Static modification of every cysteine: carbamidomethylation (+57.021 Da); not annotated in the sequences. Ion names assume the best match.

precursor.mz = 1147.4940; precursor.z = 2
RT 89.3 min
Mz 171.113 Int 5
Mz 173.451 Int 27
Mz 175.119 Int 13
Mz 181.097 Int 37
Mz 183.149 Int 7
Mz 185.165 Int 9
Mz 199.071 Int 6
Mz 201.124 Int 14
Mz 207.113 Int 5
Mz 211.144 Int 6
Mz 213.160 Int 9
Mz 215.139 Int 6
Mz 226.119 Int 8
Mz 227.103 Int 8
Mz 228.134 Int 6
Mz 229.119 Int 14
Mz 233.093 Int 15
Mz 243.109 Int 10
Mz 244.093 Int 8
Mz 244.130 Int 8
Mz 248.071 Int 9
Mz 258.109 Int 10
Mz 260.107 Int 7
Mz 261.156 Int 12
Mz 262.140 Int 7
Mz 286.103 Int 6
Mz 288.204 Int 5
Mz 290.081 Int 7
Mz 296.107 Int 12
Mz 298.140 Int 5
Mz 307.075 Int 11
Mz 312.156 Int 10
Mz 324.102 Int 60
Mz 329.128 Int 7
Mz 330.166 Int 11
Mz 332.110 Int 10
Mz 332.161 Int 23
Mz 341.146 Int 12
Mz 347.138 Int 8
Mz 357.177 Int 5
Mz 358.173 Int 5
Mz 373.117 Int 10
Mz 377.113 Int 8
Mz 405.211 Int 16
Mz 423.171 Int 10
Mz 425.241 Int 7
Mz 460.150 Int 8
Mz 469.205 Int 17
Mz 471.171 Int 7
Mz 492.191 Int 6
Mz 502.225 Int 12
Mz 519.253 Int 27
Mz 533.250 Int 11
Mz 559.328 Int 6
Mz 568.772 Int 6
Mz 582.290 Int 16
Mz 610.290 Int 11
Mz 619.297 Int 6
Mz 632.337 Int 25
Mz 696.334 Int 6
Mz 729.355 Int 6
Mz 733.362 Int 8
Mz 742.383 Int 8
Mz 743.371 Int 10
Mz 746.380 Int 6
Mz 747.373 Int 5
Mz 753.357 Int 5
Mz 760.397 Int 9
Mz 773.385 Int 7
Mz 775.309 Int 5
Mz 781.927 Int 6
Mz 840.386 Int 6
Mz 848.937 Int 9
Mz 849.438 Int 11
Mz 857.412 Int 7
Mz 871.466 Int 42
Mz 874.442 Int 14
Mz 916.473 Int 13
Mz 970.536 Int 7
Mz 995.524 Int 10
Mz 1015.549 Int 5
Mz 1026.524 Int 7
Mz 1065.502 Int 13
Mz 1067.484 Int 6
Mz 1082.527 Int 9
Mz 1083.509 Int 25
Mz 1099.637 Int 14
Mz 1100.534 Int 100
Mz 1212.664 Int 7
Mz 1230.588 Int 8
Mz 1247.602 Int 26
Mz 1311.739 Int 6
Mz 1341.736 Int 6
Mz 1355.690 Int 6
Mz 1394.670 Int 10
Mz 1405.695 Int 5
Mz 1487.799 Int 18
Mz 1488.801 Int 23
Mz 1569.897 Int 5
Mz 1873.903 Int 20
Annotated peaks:
261.156: y2
405.211: y4
519.253: y5
632.337: y6
760.397: y7
874.442: y8
1100.534: y10
1247.602: y11
1394.670: y12
324.102: b2
423.171: b3
244.130: y2-NH3
502.225: y5-NH3
742.383: y7-H2O
743.371: y7-NH3
857.412: y8-NH3
1082.527: y10-H2O
1083.509: y10-NH3
492.191: b4-H2O
296.107: a2
329.128: internal CVS-H2O
341.146: internal PEN
347.138: internal CVS
377.113: internal SCE
469.205: internal PENQ
582.290: internal PENQL
696.334: internal PENQLN
Match: YCVSCETFFPENQLNGSNK
Certainty: 0.99
Theoretical neutral mass: 2292.9780 Da | Precursor error: -2.0 ppm | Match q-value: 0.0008 | Source protein: Methionine--tRNA ligase (metG, Q8RE57) | Residues: 126-144 | Species: Fusobacterium nucleatum | Neutral mass: 2292.973 Da

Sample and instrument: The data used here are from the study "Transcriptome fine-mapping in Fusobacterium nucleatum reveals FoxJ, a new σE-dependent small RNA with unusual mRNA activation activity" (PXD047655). Taxonomy: Fusobacterium nucleatum subsp. nucleatum ATCC 23726. The sample: strain: ATCC 23726; material: cells; genome: NZ_CP028109.1. Peptides were produced with trypsin as the protease. The mass spectrometer used was Orbitrap Fusion, with HCD as the fragmentation method.